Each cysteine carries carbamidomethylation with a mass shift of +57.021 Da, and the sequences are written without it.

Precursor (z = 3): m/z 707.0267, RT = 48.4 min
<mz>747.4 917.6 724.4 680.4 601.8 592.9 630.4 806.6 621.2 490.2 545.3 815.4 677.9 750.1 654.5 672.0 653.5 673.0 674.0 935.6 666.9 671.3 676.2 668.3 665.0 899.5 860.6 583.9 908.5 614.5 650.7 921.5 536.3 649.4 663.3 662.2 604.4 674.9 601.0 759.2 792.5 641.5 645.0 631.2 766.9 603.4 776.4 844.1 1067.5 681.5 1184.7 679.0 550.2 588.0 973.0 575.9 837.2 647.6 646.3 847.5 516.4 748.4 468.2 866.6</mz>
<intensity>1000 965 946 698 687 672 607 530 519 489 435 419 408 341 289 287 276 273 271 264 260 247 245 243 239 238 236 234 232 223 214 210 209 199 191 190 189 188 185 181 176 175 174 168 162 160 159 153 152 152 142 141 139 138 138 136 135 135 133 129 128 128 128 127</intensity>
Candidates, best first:
#1 RGGGGPGGGAPGGPGLGLGSLGEER, 99%
Calculated mass: 2118.0566 Da
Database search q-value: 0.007
Termini: one end was not made by the enzyme
Order not fixed by the main ion series: R1-G9, P11-G12, P14-G15, G19-S20, E24-R25
Annotated peaks: y4 = 490.2, y5 = 603.4, y7 = 747.4, y8 = 860.6, y9 = 917.6, y12 = 1184.7, y12²⁺ = 592.9, y13²⁺ = 621.2, b9 = 653.5, b10 = 724.4, b13 = 935.6, b13²⁺ = 468.2, b15²⁺ = 545.3, b16²⁺ = 601.8, b17²⁺ = 630.4, b20²⁺ = 759.2, b21²⁺ = 815.4, b22²⁺ = 844.1, b23²⁺ = 908.5, b18-H2O²⁺ = 677.9, b20-H2O²⁺ = 750.1, b21-H2O²⁺ = 806.6, y9-H2O or b23-H2O²⁺ = 899.5, y7+i = 748.4

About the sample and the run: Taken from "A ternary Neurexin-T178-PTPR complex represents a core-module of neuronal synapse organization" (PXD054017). The study's record names Mus musculus and Rattus norvegicus. Recorded for this sample: material: brain membrane fraction; treatment: affinity purification with anti-GBRA1; method: Orbitrap Elite, CID top10. Proteolysis: trypsin. Low-resolution MS/MS; allow 0.5 m/z on fragment masses.